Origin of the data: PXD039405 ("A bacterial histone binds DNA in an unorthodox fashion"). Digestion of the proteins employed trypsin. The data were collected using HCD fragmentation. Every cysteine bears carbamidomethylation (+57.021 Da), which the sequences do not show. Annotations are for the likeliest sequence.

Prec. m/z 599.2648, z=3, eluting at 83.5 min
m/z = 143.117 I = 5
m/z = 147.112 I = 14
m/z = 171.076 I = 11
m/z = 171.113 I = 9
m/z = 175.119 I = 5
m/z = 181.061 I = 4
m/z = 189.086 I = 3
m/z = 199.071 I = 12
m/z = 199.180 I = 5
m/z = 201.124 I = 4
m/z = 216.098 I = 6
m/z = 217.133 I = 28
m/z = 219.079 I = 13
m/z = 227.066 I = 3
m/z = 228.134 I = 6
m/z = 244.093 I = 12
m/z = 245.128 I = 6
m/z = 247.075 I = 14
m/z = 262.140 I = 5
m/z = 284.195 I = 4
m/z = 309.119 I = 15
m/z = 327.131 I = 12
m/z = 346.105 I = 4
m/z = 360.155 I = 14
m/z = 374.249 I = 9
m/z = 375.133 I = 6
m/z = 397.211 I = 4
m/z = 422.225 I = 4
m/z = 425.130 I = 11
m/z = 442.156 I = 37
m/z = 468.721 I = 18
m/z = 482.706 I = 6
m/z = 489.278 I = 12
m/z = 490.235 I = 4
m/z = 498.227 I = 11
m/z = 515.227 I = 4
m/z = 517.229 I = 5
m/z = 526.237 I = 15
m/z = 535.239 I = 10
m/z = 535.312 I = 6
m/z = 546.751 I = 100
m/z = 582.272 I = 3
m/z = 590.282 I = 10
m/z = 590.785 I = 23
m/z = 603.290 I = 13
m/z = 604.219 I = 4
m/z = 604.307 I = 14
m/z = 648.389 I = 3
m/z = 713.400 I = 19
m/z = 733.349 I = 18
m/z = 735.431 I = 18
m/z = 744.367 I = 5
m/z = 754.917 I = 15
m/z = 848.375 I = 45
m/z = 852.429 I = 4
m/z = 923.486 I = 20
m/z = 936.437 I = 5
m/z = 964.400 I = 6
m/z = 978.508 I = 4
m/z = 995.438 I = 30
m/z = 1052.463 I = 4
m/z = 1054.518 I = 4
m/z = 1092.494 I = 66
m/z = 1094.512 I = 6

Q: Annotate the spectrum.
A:
ion	m/z
y1 +K	147.11
y3 +RA	374.25
y4 +D	489.28
y5 +D	604.31
y6 +E	733.35
y7 +D	848.38
y8 +F	995.44
y8 2+	498.23
y9 +P	1092.49
y9 2+	546.75
y10 2+ +I	603.29
y2-NH3	201.12
b2-H2O	199.07
b3-H2O	327.13
b4-H2O	442.16
a2	189.09
internal SQ	216.10
internal PF-CO	217.13
internal DM-CO	219.08
internal QD	244.09
internal PF	245.13
internal DM	247.08
internal PFD	360.16
internal QDM	375.13

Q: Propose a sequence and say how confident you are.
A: ESQDMIPFDEDDRAK
ID confidence: 99%

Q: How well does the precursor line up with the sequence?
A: m/z (calc) = 599.2650; error = -0.3 ppm.

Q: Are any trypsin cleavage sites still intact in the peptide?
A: The peptide has 1, after R13.

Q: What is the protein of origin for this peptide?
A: Chemotaxis protein (B9G79_11460, A0A1Z3N9I8, Bdellovibrio bacteriovorus), residues 528 to 542.

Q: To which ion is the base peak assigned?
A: The ion at m/z 546.751 is y9 2+, corresponding to the last 9 residues (PFDEDDRAK), charge 2+.